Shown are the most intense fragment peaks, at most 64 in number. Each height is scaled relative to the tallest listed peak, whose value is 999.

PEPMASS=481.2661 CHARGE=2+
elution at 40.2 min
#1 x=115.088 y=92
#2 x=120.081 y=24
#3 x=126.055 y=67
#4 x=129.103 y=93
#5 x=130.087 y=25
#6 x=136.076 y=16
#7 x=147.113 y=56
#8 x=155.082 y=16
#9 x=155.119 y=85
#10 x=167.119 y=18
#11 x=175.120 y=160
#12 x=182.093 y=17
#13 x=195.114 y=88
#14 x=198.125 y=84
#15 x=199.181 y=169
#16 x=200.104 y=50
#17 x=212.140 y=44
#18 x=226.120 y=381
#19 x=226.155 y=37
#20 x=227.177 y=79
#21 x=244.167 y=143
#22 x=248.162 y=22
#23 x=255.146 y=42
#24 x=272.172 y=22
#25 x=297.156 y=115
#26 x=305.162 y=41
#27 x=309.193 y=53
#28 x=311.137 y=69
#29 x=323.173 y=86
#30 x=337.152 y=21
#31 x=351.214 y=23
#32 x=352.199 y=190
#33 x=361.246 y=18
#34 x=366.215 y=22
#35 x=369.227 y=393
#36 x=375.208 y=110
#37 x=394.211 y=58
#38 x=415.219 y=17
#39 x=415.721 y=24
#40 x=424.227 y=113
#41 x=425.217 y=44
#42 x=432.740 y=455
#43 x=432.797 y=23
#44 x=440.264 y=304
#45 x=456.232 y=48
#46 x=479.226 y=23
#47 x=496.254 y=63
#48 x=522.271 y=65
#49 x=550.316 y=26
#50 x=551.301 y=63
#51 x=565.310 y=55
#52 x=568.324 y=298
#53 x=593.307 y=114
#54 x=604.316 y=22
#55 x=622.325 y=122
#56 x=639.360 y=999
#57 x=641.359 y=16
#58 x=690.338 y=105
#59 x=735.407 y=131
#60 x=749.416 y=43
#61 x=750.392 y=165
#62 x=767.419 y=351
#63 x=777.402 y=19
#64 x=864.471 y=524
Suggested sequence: PPQAQAPPR [almost certain]
PTMs: none
Calculated monoisotopic mass: 960.5141 Da
Error: +3.7 ppm
Explained intensity: 74%
Bonds covered: 8 of 8
Taxon: Homo sapiens
Measured neutral mass: 960.518 Da
Residues the ladder does not order: none
What each peak is:
y1: 175.120
y2: 272.172
y3: 369.227
y4: 440.264
y5: 568.324
y6: 639.360
y7: 767.419
y8: 864.471
y8 2+: 432.740
b2: 195.114
b3: 323.173
b4: 394.211
b5: 522.271
b6: 593.307
y2-NH3: 255.146
y3-H2O: 351.214
y3-NH3: 352.199
y5-NH3: 551.301
y7-NH3: 750.392
y8-NH3 2+: 424.227
b3-H2O: 305.162
a2: 167.119
a4: 366.215
a6: 565.310
int PQ-CO: 198.125
int QA: 200.104
int PQ: 226.120
int PQA: 297.156
int PQAQ: 425.217
int PQAQA: 496.254

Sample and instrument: The material is from Homo sapiens. MS2 fragmentation method: HCD.